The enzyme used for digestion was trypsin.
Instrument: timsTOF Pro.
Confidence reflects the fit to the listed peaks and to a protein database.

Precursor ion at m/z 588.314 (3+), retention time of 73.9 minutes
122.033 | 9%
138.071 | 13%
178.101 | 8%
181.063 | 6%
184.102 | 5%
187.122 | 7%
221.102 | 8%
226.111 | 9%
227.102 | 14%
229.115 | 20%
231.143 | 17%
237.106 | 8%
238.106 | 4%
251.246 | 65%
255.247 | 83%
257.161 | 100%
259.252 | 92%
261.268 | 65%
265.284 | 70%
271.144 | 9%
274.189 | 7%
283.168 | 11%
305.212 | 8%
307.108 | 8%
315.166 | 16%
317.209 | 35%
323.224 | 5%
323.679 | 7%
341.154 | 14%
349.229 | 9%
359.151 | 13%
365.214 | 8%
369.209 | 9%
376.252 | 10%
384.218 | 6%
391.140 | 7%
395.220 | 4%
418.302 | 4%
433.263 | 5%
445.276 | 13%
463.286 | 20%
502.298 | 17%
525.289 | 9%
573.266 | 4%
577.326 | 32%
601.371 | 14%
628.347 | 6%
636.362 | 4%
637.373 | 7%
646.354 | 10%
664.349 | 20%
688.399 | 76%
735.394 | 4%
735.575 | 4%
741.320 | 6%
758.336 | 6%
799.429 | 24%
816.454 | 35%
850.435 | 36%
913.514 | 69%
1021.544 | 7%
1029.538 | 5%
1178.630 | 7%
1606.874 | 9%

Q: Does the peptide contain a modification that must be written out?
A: Reportable modification: yes; a TMTpro tag on the N-terminus.

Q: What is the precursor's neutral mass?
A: 1761.920 Da, where the mass equals 3 times (m/z − 1.00728).

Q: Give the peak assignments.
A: 257.16 = y2-NH3, 274.19 = y2, 305.21 = tag ion, 315.17 = int(QSV), 376.25 = b1, 445.28 = b2-H2O, 463.29 = b2, 502.30 = y4, 577.33 = b3, 601.37 = y5, 636.36 = a4, 646.35 = b4-H2O, 664.35 = b4, 688.40 = y6, 735.39 = b5, 799.43 = y7-NH3, 816.45 = y7, 850.44 = b6, 913.51 = y8

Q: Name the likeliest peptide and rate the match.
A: {"(+304.21)-ASNSADPQSVVEVR": 0.99}